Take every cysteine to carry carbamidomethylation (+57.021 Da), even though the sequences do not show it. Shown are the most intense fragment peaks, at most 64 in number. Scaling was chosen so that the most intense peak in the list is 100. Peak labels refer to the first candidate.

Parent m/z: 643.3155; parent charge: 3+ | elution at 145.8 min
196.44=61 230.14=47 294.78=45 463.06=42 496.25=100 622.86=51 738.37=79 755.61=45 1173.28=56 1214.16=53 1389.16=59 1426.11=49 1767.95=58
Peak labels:
y4: 496.25
y6: 738.37
Call: ELDTLISDTMAELGTYR
Match confidence: 60%
Also possible: n/a
Neutral mass: 1926.925 Da

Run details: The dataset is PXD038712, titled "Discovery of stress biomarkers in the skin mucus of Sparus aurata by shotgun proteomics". Sampled organism(s): Sparus aurata. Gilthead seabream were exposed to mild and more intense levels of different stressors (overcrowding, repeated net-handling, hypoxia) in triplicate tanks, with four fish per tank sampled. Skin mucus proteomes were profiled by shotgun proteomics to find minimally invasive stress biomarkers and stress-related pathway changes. Sample details: material: skin mucus; treatment: hypoxia. enzyme=trypsin. Data acquired on Q Exactive.